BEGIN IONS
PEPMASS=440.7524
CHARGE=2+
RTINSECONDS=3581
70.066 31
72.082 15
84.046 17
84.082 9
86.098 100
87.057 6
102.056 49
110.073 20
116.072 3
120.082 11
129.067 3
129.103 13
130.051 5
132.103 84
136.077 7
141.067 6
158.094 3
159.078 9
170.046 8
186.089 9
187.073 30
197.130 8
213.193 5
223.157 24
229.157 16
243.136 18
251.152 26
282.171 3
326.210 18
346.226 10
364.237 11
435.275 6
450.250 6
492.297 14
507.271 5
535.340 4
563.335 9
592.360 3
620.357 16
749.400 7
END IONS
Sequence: HIIAGAGEL
Estimated confidence: 0.99
Mods: none | Calculated monoisotopic mass: 879.4814 Da | Error: +10.0 ppm | Matched intensity: 73% | Bonds covered: 7 of 8 | Organism: Homo sapiens | Precursor neutral mass: 879.490 Da | Residues whose order the peaks leave open: H1-I2
Peak annotations: y_1 (132.103) | b_2 (251.152) | b_3 (364.237) | b_4 (435.275) | b_5 (492.297) | b_6 (563.335) | b_6²⁺ (282.171) | b_7 (620.357) | b_8 (749.400) | y_2-H2O (243.136) | b_3-H2O (346.226) | a_2 (223.157) | a_6 (535.340) | a_7 (592.360) | internal AG (129.067) | internal GE-CO (159.078) | internal GAG (186.089) | internal GE (187.073) | immonium E-H2O (84.046) | immonium L/I (86.098) | immonium E (102.056) | immonium H (110.073)

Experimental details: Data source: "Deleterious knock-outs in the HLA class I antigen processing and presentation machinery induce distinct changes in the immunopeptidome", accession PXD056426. Species sampled: Homo sapiens. HLA-I complexes immunoprecipitated with cross-linked W6/32 antibody from 10^8 cells, C18 desalting, iRT spike-in; Easy-nLC 1200 with 450 mm C18 column, 120 min gradient, Q Exactive HF-X, DDA Top20 and DIA. Sample conditions: strain: HAP1; material: cultured cells; extract: HLA class I immunopeptides (W6/32 immunoprecipitation). Protease digestion: not performed. Fragmentation by HCD.